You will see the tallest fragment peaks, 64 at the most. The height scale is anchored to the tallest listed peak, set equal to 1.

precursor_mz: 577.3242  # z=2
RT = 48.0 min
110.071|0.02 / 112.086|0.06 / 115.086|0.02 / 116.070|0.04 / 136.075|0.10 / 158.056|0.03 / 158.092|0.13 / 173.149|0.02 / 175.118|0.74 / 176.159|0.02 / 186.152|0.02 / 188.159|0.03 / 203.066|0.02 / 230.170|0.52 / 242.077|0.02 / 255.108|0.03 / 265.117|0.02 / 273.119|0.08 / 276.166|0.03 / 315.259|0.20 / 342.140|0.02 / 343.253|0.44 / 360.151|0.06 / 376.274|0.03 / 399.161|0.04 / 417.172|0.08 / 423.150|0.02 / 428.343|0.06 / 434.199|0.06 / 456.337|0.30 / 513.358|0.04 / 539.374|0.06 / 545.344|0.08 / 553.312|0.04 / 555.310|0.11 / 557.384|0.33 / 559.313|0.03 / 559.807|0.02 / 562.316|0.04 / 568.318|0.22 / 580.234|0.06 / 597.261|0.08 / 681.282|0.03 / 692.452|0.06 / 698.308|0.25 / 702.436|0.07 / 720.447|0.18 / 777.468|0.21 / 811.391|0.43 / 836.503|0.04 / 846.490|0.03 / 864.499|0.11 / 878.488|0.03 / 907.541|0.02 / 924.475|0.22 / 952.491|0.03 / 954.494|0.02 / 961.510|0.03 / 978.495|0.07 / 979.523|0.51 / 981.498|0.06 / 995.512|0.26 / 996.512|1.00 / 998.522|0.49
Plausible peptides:
1. [+229.1629]-LITYGSDR, 0.99
Monoisotopic mass: 1152.6342 Da; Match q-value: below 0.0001; Species: Felis catus; Precursor neutral mass: 1152.634 Da; Stretches of unproven order: none
Matched peaks: 175.118 y1, 434.199 y4, 597.261 y5, 698.308 y6, 811.391 y7, 343.253 b1, 456.337 b2, 557.384 b3, 720.447 b4, 777.468 b5, 864.499 b6, 979.523 b7, 158.092 y1-NH3, 273.119 y2-NH3, 360.151 y3-NH3, 417.172 y4-NH3, 580.234 y5-NH3, 681.282 y6-NH3, 539.374 b3-H2O, 702.436 b4-H2O, 846.490 b6-H2O, 961.510 b7-H2O, 315.259 a1, 428.343 a2, 692.452 a4, 836.503 a6, 568.318 precursor-H2O++, 203.066 int(SD), 265.117 int(TY), 423.150 int(YGSD), 112.086 imm R-NH3, 136.075 imm Y, 230.170 cleaved tag

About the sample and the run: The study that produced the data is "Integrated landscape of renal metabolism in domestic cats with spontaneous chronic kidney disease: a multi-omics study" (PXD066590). The biological material was derived from Felis catus. Sample conditions: material: kidney cortex. The protease here was trypsin. Tandem mass spectra were obtained on Orbitrap Fusion Lumos.